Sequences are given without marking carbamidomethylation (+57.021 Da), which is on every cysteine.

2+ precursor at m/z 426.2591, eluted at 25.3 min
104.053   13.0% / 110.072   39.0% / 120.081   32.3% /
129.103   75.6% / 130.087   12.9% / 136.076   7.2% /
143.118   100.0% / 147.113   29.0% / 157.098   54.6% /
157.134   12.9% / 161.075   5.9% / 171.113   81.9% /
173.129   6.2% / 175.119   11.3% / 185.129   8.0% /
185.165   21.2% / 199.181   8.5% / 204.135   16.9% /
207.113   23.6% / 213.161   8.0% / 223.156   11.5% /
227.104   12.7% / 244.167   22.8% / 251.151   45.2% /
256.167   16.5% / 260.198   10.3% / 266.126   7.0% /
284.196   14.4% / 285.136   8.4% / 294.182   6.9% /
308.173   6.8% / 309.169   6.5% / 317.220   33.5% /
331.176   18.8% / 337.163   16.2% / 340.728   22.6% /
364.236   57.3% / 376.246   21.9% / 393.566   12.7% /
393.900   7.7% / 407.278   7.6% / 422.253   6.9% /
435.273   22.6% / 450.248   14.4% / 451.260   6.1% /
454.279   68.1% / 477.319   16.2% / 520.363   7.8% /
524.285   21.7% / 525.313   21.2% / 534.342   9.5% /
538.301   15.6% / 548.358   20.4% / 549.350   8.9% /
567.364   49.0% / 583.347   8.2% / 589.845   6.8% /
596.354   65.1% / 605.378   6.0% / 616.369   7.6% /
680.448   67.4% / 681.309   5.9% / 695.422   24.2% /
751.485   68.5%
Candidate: (carb)-LVAAGHIK (85%)
Modifications: carbamylation on the N-terminus | Elemental formula: C38H66N12O10 | Calculated mass: 850.5025 Da | Matched intensity: 30% | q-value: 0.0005 | Measured neutral mass: 850.504 Da | Residues whose order the peaks leave open: G5-H6
Identified fragments: 147.113 [y1], 260.198 [y2], 454.279 [y4], 525.313 [y5], 596.354 [y6], 695.422 [y7], 157.098 [b1], 256.167 [b2], 130.087 [y1-NH3], 129.103 [a1], 266.126 [internal AGH], 308.173 [internal GHI], 337.163 [internal AAGH], 110.072 [immonium H]

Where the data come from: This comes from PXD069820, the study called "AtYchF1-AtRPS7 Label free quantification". The analysed material came from Arabidopsis thaliana. Digested with trypsin. Instrument: Orbitrap Fusion Lumos (fragmentation by HCD).